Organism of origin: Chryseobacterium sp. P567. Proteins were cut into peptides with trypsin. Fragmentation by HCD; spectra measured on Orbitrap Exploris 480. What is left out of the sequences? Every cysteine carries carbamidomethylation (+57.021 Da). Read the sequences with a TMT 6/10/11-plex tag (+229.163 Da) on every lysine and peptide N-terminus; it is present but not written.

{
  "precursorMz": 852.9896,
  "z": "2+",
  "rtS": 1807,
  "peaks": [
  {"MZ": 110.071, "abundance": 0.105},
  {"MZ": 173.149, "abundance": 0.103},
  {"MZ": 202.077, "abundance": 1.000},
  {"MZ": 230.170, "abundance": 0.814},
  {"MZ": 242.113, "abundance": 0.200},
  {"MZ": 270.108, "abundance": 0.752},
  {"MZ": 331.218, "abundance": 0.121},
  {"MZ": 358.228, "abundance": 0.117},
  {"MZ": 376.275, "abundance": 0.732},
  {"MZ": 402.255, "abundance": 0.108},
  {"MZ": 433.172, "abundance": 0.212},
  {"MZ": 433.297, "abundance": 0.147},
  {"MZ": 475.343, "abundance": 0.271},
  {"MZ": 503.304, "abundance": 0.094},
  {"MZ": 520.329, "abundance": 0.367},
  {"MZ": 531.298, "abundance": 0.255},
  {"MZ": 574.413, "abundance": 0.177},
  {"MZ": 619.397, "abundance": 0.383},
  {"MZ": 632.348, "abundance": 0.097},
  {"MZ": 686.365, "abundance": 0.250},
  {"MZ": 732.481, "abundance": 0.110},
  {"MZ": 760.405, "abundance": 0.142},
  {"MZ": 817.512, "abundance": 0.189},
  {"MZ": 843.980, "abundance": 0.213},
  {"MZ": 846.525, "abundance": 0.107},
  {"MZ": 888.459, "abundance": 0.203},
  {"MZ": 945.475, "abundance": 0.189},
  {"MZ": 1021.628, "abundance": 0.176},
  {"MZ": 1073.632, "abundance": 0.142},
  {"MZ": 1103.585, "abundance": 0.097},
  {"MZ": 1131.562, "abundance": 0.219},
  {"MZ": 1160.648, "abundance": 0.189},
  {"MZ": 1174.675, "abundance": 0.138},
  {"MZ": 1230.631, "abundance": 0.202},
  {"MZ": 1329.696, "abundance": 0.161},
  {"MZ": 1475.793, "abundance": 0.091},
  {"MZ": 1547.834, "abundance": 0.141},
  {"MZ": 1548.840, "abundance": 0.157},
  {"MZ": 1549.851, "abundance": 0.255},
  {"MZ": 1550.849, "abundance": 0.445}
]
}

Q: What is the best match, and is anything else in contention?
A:
- TAETGAQGWVVK: 0.99

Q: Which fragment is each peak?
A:
230.170 intact tag
331.218 b1
376.275 y1
402.255 b2
475.343 y2
503.304 a3
531.298 b3
574.413 y3
632.348 b4
760.405 b6
817.512 y5
843.980 precursor-H2O^2
888.459 b7
945.475 b8
1073.632 y8
1131.562 b9
1174.675 y9
1230.631 b10
1329.696 b11

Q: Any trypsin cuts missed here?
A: It has none.

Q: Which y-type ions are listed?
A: y1, y2, y3, y5, y8 and y9.

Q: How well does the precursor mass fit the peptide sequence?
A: By calculation the m/z is 852.9879, which means an error of +2.0 ppm.